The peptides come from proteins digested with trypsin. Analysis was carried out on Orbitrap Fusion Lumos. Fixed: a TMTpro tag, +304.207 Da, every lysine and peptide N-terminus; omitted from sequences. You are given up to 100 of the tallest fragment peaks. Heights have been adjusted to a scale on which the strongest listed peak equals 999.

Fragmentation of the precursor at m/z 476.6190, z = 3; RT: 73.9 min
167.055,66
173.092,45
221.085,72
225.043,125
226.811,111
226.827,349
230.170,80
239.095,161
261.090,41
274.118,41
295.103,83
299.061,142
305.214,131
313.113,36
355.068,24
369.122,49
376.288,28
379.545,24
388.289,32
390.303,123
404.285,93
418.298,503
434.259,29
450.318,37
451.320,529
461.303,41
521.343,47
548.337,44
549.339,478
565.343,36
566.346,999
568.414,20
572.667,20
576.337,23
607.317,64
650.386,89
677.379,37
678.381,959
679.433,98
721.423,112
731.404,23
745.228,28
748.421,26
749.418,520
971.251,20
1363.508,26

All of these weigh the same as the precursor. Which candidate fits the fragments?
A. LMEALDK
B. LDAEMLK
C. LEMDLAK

A

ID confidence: 98%
Ion assignments: 261.09 internal-ME, 305.21 cleaved tag, 390.30 a1+, 418.30 b1+, 451.32 y1+, 521.34 a2+, 548.34 y2-H2O+, 549.34 b2+, 566.35 y2+, 650.39 a3+, 678.38 b3+, 679.43 y3+, 721.42 a4+, 731.40 b4-H2O+, 749.42 b4+